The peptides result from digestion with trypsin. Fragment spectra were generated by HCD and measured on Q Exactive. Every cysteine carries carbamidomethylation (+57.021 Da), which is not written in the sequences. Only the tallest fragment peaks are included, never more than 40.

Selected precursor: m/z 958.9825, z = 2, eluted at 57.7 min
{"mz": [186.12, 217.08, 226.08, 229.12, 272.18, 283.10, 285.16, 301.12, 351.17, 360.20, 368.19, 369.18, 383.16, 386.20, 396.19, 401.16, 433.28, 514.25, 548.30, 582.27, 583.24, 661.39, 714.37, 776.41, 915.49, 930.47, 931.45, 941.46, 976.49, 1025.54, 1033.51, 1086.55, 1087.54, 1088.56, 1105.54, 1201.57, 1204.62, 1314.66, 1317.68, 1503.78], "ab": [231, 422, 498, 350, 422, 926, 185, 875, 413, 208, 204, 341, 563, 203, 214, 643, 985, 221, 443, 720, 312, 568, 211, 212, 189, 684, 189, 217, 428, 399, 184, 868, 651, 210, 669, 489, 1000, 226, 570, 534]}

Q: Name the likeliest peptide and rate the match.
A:
#1 ENGLWIVEAEDIDTGKK	confident

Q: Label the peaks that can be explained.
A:
mz,ion
186.12,internal GK
217.08,internal DT
226.08,b2-H2O+
229.12,internal VE
283.10,b3-H2O+
285.16,internal NGL
301.12,b3+
396.19,b4-H2O+
433.28,y4+
548.30,y5+
582.27,b5-H2O+
583.24,b5-NH3+
661.39,y6+
776.41,y7+
941.46,b8+
976.49,y9+
1087.54,y10-H2O+
1105.54,y10+
1204.62,y11+
1317.68,y12+
1503.78,y13+

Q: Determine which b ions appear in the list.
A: b3 and b8.

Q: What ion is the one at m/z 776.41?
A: Assignment for m/z 776.41: y7+, i.e. the last 7 residues (DIDTGKK), charge 1+.

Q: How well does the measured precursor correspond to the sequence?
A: The m/z calculates to 958.9836, so the error is -1.2 ppm.

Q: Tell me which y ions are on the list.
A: y4, y5, y6, y7, y9, y10, y11, y12 and y13.